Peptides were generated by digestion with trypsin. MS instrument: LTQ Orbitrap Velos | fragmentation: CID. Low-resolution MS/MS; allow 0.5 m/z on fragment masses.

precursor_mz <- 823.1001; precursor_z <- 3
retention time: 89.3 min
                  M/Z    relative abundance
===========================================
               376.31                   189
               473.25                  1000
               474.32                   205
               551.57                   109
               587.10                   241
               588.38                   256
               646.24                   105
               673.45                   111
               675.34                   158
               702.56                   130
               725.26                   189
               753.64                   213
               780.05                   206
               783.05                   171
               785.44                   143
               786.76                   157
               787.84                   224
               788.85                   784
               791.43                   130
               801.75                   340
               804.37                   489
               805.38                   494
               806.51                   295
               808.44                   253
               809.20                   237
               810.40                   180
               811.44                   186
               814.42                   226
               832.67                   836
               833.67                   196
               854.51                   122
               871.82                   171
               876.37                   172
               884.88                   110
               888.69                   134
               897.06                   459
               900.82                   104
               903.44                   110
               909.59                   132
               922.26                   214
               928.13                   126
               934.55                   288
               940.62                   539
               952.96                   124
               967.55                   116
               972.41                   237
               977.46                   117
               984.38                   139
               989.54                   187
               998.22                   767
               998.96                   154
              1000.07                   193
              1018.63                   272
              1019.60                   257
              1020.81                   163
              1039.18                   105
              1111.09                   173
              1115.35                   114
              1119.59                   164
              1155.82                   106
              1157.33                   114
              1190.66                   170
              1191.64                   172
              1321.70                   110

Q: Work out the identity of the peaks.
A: y1 +K(+229.16) (376.31) | y2 +P (473.25) | y3 +D (588.38) | y4 +S (675.34) | y6 +VE (903.44) | y11++ (725.26) | b8 (1018.63) | b9 +T (1119.59) | b10 +A (1190.66) | b11 +M (1321.70) | b13++ +EN (783.05) | b15++ +VE (897.06) | b16++ +S (940.62) | b17++ +D (998.22) | y5 or b6 (804.37) | y13++ or b14++ (832.67) | y2 iso1 (474.32)

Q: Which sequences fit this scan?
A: (+229.16)-VVGGFDTLTAMENVESDPK(+229.16)
Est. probability: 0.99
Runners-up: none